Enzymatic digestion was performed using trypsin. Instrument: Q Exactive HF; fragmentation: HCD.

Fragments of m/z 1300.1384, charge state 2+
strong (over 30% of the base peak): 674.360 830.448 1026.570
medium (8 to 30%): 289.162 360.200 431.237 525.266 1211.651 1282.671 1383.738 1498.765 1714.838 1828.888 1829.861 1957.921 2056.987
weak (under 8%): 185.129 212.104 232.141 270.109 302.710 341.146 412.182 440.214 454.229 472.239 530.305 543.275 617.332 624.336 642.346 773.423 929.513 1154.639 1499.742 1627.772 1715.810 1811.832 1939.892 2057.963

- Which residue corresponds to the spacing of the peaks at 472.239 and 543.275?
  A difference of 71.036 is observed; it matches alanine (A), residue mass 71.037.

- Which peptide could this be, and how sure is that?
  ALEGTAVENSEDTAGQPVGVGSVAAGGR
P(correct): 99%

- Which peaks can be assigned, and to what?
  b_2 at 185.129, y_2 at 232.141, y_3 at 289.162, y_4 at 360.200, y_5 at 431.237, b_5-18 at 454.229, b_5 at 472.239, b_6-18 at 525.266, y_6 at 530.305, b_6 at 543.275, y_7 at 617.332, b_7-18 at 624.336, b_7 at 642.346, y_8 at 674.360, y_9 at 773.423, y_10 at 830.448, y_11 at 929.513, y_12 at 1026.570, y_13 at 1154.639, y_14 at 1211.651, y_15 at 1282.671, y_16 at 1383.738, y_17 at 1498.765, y_19 at 1714.838, y_20-17 at 1811.832, y_20 at 1828.888, y_21-18 at 1939.892, y_21 at 1957.921, y_22 at 2056.987

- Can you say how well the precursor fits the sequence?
  Compared with the calculated m/z (1300.1334), the error amounts to +3.9 ppm.

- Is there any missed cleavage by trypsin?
  It has none.

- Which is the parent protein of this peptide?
  Histidine--tRNA ligase (hars-1, P34183, Caenorhabditis elegans), residues 355 to 382.